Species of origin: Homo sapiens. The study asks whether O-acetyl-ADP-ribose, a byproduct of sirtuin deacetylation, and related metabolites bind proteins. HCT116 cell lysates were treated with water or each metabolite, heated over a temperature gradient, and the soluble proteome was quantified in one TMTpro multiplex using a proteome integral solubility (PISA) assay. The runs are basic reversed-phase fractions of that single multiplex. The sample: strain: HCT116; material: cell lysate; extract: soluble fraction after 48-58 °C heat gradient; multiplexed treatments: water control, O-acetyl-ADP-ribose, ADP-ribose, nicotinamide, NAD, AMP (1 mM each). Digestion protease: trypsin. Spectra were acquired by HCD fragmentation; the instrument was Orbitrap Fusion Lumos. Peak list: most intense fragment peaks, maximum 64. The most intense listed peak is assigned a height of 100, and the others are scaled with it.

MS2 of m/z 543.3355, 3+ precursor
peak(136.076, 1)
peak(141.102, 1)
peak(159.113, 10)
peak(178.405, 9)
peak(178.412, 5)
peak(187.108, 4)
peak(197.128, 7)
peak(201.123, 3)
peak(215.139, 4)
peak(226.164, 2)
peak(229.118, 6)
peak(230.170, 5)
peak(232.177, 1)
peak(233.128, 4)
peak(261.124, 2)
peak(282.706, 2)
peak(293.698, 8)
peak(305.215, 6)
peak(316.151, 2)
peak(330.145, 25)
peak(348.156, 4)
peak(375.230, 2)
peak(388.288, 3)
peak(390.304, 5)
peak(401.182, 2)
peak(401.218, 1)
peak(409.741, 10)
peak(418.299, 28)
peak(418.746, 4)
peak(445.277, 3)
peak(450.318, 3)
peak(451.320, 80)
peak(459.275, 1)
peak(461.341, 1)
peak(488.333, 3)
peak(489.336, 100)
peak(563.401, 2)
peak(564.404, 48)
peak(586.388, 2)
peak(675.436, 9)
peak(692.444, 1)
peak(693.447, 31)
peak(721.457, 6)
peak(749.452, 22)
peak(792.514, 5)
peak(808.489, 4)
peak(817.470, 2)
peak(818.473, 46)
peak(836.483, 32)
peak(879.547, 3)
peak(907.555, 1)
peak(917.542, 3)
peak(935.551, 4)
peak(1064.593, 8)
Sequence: [TMTpro]-IAPYSVEIK[TMTpro]
Assignment confidence: firm, 99%
Mods: a TMTpro tag on the N-terminus and a TMTpro tag on K9
Chemical formula: C64[13C]14H128N12[15N]4O20
Precursor error: +0.3 ppm
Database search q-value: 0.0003
Species: Homo sapiens
Observed mass: 1626.985 Da
Stretches of unproven order: none
Matched peaks:
| m/z | ion |
|---|---|
| 136.076 | imm(Y) |
| 159.113 | int(SV-CO) |
| 187.108 | int(SV) |
| 201.123 | int(VE-CO) |
| 226.164 | y1++ |
| 229.118 | int(VE) |
| 233.128 | int(PY-CO) |
| 261.124 | int(PY) |
| 282.706 | y2++ |
| 305.215 | tag ion |
| 316.151 | int(SVE) |
| 330.145 | int(PYS-H2O) |
| 348.156 | int(PYS) |
| 390.304 | a1+ |
| 418.299 | b1+ |
| 451.320 | y1+ |
| 461.341 | a2+ |
| 489.336 | b2+ |
| 564.404 | y2+ |
| 586.388 | b3+ |
| 675.436 | y3-H2O+ |
| 693.447 | y3+ |
| 721.457 | a4+ |
| 749.452 | b4+ |
| 792.514 | y4+ |
| 808.489 | a5+ |
| 818.473 | b5-H2O+ |
| 836.483 | b5+ |
| 879.547 | y5+ |
| 907.555 | a6+ |
| 917.542 | b6-H2O+ |
| 935.551 | b6+ |
| 1064.593 | b7+ |